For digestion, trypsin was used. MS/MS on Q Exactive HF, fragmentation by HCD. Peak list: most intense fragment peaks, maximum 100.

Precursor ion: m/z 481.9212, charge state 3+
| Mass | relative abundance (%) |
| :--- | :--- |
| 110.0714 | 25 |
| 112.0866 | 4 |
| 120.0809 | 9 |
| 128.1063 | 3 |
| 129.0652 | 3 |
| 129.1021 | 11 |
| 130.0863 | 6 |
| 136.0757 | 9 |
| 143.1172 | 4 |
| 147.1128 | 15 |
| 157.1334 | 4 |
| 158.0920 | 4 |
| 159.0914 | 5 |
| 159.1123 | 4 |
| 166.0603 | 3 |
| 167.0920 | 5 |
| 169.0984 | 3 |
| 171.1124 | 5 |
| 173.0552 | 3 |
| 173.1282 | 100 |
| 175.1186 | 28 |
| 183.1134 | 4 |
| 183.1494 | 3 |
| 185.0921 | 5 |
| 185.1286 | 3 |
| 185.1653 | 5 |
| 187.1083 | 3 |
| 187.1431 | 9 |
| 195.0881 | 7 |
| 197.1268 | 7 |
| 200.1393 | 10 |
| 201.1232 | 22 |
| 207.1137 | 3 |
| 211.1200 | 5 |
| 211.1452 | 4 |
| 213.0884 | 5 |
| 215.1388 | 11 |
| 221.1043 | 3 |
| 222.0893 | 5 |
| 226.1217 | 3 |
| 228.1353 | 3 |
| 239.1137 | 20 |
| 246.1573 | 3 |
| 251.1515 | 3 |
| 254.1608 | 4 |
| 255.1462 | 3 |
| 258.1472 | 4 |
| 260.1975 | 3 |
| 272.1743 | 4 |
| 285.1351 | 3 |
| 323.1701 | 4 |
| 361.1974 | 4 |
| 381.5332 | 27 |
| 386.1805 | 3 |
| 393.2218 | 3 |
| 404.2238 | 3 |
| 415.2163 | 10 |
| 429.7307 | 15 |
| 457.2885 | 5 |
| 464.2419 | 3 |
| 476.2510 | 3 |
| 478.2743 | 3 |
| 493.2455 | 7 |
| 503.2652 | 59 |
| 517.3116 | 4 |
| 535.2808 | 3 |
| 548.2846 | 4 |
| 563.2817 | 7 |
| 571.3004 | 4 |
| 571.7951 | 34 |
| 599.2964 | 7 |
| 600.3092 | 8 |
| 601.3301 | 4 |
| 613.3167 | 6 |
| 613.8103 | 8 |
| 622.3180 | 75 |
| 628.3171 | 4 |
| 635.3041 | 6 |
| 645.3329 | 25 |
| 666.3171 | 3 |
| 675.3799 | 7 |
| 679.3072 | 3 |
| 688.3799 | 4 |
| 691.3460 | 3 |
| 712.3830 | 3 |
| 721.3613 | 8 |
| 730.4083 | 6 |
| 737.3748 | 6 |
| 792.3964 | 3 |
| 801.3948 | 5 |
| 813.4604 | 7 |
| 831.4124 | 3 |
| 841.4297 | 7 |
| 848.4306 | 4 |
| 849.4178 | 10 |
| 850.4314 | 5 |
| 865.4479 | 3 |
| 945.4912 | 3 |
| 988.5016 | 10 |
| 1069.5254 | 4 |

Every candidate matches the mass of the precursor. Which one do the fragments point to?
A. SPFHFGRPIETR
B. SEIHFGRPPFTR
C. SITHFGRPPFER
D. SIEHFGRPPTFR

Candidate C.

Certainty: secure
Identified fragments: {"110.0714": "immonium H", "112.0866": "immonium R-NH3", "120.0809": "immonium F", "158.0920": "y1-NH3", "173.1282": "a2", "175.1186": "y1", "183.1134": "b2-H2O", "187.1431": "int(IT-CO)", "197.1268": "int(IT-H2O)", "201.1232": "b2", "211.1200": "int(TH-CO)", "215.1388": "int(IT)", "221.1043": "int(TH-H2O)", "239.1137": "int(TH)", "254.1608": "int(RP)", "285.1351": "int(HF)", "323.1701": "y5 2+", "361.1974": "int(FGR)", "381.5332": "y9 3+", "386.1805": "int(THF)", "415.2163": "y10 3+", "429.7307": "y7 2+", "503.2652": "y8 2+", "548.2846": "y4", "563.2817": "y9-NH3 2+", "571.7951": "y9 2+", "613.3167": "y10-H2O 2+", "613.8103": "y10-NH3 2+", "622.3180": "y10 2+", "645.3329": "y5", "841.4297": "y7-NH3", "988.5016": "y8-NH3"}